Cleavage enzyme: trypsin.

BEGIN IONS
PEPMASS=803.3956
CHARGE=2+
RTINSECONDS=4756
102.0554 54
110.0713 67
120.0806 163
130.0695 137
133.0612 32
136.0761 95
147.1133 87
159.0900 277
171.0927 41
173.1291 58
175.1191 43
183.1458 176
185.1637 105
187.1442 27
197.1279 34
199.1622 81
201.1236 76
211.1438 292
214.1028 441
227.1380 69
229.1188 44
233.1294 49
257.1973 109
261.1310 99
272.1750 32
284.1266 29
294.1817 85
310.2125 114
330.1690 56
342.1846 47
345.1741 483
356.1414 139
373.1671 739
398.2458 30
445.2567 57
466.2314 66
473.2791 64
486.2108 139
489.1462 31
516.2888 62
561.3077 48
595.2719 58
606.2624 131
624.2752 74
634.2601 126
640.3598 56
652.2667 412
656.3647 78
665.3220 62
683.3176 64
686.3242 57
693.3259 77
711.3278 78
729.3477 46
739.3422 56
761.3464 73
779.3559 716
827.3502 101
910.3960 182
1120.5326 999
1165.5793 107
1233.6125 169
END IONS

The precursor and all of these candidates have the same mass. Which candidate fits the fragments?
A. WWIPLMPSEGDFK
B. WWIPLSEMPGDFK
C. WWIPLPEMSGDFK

Candidate A, WWIPLMPSEGDFK. Matched b and y ion counts: 9 for A, 7 for B and 7 for C.

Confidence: 99%
Matched peaks:
imm E	102.0554
imm F	120.0806
y1	147.1133
imm W	159.0900
int(IP)	211.1438
y2	294.1817
int(PLM)	342.1846
a2	345.1741
b2	373.1671
y4	466.2314
y5	595.2719
y7-H2O	761.3464
y7	779.3559
y8	910.3960
y10	1120.5326
y11	1233.6125